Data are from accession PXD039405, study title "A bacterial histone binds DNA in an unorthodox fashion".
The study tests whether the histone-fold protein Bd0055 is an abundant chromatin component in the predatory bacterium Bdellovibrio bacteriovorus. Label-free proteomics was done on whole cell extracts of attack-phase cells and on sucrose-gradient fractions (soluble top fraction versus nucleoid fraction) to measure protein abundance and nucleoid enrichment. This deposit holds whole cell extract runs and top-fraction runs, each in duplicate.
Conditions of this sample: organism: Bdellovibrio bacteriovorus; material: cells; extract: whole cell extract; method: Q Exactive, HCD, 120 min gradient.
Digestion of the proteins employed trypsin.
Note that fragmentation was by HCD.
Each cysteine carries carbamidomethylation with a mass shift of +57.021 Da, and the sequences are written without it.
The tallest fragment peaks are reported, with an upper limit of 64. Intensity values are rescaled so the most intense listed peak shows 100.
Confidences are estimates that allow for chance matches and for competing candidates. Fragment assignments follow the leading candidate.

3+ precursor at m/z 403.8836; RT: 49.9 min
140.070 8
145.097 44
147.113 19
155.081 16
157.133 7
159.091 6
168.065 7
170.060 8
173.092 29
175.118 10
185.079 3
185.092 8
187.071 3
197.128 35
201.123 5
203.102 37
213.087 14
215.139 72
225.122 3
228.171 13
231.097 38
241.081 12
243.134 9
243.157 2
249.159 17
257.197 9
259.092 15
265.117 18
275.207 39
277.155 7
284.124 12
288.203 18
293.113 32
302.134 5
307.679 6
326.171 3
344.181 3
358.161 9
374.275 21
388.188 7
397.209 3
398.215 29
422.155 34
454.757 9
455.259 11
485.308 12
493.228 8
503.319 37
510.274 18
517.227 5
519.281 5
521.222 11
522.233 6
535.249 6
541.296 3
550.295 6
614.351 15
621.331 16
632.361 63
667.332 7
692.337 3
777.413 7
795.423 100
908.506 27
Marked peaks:
795.42 → y6
215.14 → int. EI-CO
632.36 → y5
145.10 → a2
275.21 → y2
231.10 → int. TE
503.32 → y4
203.10 → int. TE-CO
422.16 → int. YEE
293.11 → int. YE
173.09 → b2
398.22 → y6^2+
908.51 → y7
374.28 → y3
147.11 → y1
510.27 → y8-H2O^2+
265.12 → int. YE-CO
249.16 → int. IY-CO
155.08 → b2-H2O
259.09 → int. EE
614.35 → y5-H2O
213.09 → int. TE-H2O
228.17 → int. VK
284.12 → b3-H2O
485.31 → y4-H2O
241.08 → int. EE-H2O
521.22 → int. YEEV
243.13 → int. EI
454.76 → y7^2+
358.16 → int. EEV
257.20 → y2-H2O
277.16 → int. IY
777.41 → y6-H2O
307.68 → y5-H2O^2+
519.28 → y8^2+
302.13 → b3
344.18 → int. TEI
397.21 → b4-H2O
326.17 → int. TEI-H2O
225.12 → int. EI-H2O
243.16 → y4-H2O^2+
Ranked matches:
  ATEIYEEVKK [almost certain]
Mods: none; Formula: C54H88N12O19; Calculated mass: 1208.6289 Da; Explained intensity: 82%; Protein: peptidylprolyl isomerase (B9G79_00065, A0A1Z3N3N2); Position in protein: 148-157; Taxon: Bdellovibrio bacteriovorus; Measured neutral mass: 1208.629 Da